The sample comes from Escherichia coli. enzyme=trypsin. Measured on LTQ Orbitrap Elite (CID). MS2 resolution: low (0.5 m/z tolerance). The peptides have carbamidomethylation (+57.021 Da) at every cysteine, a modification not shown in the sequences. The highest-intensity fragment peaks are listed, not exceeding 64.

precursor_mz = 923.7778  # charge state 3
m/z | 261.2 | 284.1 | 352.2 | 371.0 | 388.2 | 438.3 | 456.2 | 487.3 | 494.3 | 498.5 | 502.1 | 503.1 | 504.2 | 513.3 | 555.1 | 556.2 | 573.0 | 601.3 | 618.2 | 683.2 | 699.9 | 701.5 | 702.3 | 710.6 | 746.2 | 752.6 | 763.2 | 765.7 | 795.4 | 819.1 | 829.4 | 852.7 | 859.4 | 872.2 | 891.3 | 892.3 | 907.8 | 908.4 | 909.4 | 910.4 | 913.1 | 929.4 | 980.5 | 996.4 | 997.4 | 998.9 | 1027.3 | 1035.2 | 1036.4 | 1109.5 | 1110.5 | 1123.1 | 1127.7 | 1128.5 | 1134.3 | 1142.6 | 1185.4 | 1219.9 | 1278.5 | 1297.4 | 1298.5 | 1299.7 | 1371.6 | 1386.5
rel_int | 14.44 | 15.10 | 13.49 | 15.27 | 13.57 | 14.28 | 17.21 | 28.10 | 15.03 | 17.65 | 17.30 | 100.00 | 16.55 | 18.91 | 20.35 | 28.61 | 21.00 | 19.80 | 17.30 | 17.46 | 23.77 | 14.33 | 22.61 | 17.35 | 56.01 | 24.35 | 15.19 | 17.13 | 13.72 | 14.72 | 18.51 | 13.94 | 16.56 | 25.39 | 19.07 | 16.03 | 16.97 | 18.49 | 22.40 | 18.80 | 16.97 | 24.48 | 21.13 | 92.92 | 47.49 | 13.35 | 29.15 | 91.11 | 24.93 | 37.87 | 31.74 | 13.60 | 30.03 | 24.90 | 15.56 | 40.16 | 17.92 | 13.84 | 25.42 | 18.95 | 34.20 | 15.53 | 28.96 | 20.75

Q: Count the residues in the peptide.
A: 26 amino acid residues.

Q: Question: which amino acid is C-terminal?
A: K, that is, lysine.

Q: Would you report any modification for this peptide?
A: No.

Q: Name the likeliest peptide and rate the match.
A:
  TIVSDGKPQTDNDTGMISYKDANGNK	99%

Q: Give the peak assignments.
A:
503.1	y5
996.4	y9
1035.2	y19++
746.2	y7
997.4	y9 isotope
1142.6	b11
1109.5	y10
1110.5	y10 isotope
1127.7	y21++
1027.3	b10
1371.6	b13
1278.5	y24++
872.2	y16++
699.9	y13++
909.4	y8
573.0	b6
555.1	b6-H2O or y10++
601.3	y6-NH3
891.3	y8-H2O
1297.4	y12
908.4	b9-H2O
1185.4	y22++
683.2	b7-H2O
618.2	y6
765.7	b15++
504.2	y5 isotope
1134.3	b21++
261.2	y2
701.5	b7
852.7	y24+++